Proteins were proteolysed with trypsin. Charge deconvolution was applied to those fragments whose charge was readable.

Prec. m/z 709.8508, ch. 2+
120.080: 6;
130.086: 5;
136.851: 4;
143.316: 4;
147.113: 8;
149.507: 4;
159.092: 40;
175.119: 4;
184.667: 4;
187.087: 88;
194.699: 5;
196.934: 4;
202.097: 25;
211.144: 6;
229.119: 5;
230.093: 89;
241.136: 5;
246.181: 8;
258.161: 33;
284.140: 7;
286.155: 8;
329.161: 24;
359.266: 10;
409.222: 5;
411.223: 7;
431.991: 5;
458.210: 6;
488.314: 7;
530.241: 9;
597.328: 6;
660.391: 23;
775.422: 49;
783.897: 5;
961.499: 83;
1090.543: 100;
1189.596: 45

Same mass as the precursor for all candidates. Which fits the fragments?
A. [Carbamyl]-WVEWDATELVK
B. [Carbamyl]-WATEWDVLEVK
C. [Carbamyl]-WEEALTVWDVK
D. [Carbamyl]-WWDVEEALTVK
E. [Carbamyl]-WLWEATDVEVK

A - [Carbamyl]-WVEWDATELVK. How many b and y ions match? 12 for A, 5 for B, 4 for C, 5 for D and 4 for E.

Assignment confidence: 85%
Interpreted peaks: 130.086 = y(1)-NH3, 147.113 = y(1), 159.092 = Imm-W, 202.097 = a(1), 229.119 = VE internal, 230.093 = b(1), 246.181 = y(2), 329.161 = b(2), 359.266 = y(3), 458.210 = b(3), 488.314 = y(4), 660.391 = y(6), 775.422 = y(7), 961.499 = y(8), 1090.543 = y(9), 1189.596 = y(10)